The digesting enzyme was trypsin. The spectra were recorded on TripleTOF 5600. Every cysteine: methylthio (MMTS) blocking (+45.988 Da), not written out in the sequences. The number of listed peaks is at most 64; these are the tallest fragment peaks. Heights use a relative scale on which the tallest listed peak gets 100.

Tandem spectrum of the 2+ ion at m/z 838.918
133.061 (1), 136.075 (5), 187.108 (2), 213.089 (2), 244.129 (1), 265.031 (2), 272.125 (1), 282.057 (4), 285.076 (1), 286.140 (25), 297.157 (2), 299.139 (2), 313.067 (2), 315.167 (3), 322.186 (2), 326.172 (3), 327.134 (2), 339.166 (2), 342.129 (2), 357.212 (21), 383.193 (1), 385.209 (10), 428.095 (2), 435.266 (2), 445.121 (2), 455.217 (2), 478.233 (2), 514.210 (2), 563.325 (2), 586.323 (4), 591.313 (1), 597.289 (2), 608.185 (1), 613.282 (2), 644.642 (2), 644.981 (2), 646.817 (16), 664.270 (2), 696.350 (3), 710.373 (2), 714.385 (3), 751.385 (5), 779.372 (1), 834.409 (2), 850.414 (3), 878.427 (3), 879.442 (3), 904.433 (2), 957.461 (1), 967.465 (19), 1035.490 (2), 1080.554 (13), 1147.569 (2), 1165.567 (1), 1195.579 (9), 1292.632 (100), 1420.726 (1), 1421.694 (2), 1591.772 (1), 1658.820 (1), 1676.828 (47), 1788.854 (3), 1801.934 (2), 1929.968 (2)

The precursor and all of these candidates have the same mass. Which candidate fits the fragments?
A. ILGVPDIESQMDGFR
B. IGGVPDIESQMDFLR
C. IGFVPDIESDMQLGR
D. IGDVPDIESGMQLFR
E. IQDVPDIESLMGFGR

The answer is IGDVPDIESGMQLFR, option D. b and y ions matched in the spectrum: 1 for A, 1 for B, 0 for C, 14 for D and 0 for E.

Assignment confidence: 0.99
Fragment assignments: {"1292.632": "y11", "1676.828": "precursor", "286.140": "b3", "357.212": "a4", "967.465": "y8", "646.817": "y11^2", "1080.554": "y9", "385.209": "b4", "1195.579": "y10", "751.385": "y6", "696.350": "y12^2", "326.172": "PDI internal", "710.373": "b7", "213.089": "PD internal", "563.325": "y4", "322.186": "y2", "455.217": "PDIE internal", "435.266": "y3", "597.289": "b6", "272.125": "GDV internal"}